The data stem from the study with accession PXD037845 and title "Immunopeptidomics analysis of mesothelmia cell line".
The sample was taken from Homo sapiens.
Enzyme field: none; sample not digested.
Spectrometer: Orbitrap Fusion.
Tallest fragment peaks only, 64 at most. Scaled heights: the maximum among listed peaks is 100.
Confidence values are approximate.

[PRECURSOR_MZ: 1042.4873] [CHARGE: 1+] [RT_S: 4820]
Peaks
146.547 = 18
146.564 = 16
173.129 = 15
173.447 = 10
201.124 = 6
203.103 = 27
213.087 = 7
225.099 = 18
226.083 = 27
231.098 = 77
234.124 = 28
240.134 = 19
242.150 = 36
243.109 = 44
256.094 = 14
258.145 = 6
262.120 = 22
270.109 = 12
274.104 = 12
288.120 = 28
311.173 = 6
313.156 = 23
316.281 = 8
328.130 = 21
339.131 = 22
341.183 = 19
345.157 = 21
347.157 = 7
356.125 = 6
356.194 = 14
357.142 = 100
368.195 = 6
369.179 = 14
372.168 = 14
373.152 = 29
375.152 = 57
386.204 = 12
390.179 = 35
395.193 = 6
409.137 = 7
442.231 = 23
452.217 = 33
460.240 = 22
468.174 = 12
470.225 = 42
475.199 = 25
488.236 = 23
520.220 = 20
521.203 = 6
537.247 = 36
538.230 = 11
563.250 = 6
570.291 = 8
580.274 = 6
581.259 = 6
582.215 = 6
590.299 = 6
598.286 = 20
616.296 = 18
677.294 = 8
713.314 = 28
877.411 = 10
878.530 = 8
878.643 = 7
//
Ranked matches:
* TEGSIQNFF - confident, 99%
PTMs: none
Formula: C47H67N11O16
Calculated mass: 1041.4767 Da
Share of listed intensity explained: 51%
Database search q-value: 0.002
Source protein: Phosphatidylinositol 3-kinase catalytic subunit type 3 (PIK3C3, Q8NEB9)
Protein positions: 696-704
Protein's organism: Homo sapiens
Labelled peaks: 357.142: b4-H2O | 231.098: b2 | 375.152: b4 | 470.225: b5-H2O | 537.247: y4-H2O | 390.179: QNF internal | 288.120: b3 | 713.314: b7-NH3 | 203.103: a2 | 488.236: b5 | 313.156: y2 | 460.240: a5 | 598.286: b6-H2O | 240.134: GSI-H2O internal | 616.296: b6 | 256.094: EGS-H2O internal | 356.194: IQN internal | 386.204: GSIQ internal | 274.104: EGS internal | 538.230: y4-NH3 | 877.411: b8 | 347.157: a4 | 258.145: GSI internal